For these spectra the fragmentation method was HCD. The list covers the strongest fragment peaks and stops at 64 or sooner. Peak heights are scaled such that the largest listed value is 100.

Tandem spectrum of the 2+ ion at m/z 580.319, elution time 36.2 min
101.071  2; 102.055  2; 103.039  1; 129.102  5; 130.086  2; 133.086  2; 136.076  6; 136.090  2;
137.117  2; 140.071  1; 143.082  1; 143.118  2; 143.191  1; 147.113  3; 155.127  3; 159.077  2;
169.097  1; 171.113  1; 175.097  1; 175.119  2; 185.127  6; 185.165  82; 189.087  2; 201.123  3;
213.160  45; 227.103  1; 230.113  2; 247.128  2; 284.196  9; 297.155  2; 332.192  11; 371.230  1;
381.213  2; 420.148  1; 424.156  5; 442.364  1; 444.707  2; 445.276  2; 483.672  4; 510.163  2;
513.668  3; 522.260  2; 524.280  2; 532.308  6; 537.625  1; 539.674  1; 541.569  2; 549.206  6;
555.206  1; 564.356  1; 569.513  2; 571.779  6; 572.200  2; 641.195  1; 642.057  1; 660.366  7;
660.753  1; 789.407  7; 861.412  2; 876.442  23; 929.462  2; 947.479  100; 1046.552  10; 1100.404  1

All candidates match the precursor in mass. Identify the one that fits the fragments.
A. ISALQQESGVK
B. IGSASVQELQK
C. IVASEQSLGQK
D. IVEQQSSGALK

C
Ion matches (b and y): 3 for A, 3 for B, 12 for C and 4 for D.

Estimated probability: 99%
Matched peaks:
147.113: y1
332.192: y3
445.276: y4
532.308: y5
660.366: y6
789.407: y7
876.442: y8
947.479: y9
1046.552: y10
213.160: b2
284.196: b3
371.230: b4
129.102: y1-18
130.086: y1-17
929.462: y9-18
185.165: a2
143.118: internal-VA-28
159.077: internal-AS
171.113: internal-VA
201.123: internal-SL
101.071: Imm-Q
102.055: Imm-E